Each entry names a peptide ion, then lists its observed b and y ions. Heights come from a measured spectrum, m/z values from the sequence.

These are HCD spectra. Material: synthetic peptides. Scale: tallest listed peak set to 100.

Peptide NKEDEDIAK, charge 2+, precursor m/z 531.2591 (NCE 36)
147.113	100	y1
218.150	96	y2
243.145	20	b2
331.234	62	y3
372.188	33	b3
446.261	13	y4
474.238	12	y8++
575.304	14	y5
690.330	48	y6
731.284	32	b6
819.373	88	y7

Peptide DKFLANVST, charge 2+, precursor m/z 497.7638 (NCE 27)
120.066	78	y1
207.098	95	y2
244.129	23	b2
306.166	6	y3
345.184	17	b6++
391.198	17	b3
394.719	11	b7++
420.209	4	y4
438.235	18	b8++
491.246	8	y5
504.282	39	b4
575.319	32	b5
604.330	3	y6
689.362	78	b6
751.398	4	y7
788.430	100	b7
875.462	31	b8

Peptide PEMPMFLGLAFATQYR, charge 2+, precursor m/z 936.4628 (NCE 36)
175.119	11	y1
227.103	100	b2
338.182	5	y2
358.143	18	b3
455.196	4	b4
466.241	5	y3
567.289	6	y4
586.236	2	b5
638.326	10	y5
733.305	2	b6
785.394	18	y6
856.431	30	y7
969.515	12	y8
1026.537	75	y9
1139.621	39	y10
1286.689	24	y11
1417.730	12	y12
1514.782	31	y13
1645.823	3	y14

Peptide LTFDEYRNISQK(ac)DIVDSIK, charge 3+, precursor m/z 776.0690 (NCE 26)
147.113	9	y1
215.139	19	b2
260.197	3	y2
347.229	6	y3
462.256	8	y4
477.234	3	b4
480.274	3	y8++
520.246	2	b8++
544.303	3	y9++
561.324	7	y5
587.819	2	y10++
620.304	2	b10++
674.408	6	y6
779.433	6	y13++
789.435	17	y7
826.899	3	b13++
860.965	19	y14++
925.486	22	y15++
959.541	14	y8
983.000	34	y16++
1034.005	5	b17++
1039.484	3	b8
1056.534	100	y17++
1087.599	5	y9
1107.058	25	y18++
1152.568	8	b9
1174.631	12	y10
1239.600	3	b10
1367.659	2	b11

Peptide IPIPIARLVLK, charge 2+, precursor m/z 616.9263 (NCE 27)
147.113	8	y1
211.144	46	b2
260.197	8	y2
324.228	28	b3
421.281	1	b4
455.316	44	y8++
487.331	4	b9++
511.858	18	y9++
543.874	5	b10++
560.384	60	y10++
699.488	2	y6
812.572	3	y7
909.624	100	y8
973.656	8	b9
1022.708	14	y9
1086.740	6	b10
1119.761	4	y10

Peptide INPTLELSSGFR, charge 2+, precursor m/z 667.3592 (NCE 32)
175.119	6	y1
228.134	38	b2
322.187	2	y2
379.209	6	y3
426.235	3	b4
454.745	1	y8++
466.241	13	y4
553.273	45	y5
553.796	74	y10++
610.817	2	y11++
666.357	52	y6
668.361	2	b6
795.400	74	y7
908.484	70	y8
1009.531	41	y9
1106.584	100	y10
1220.627	3	y11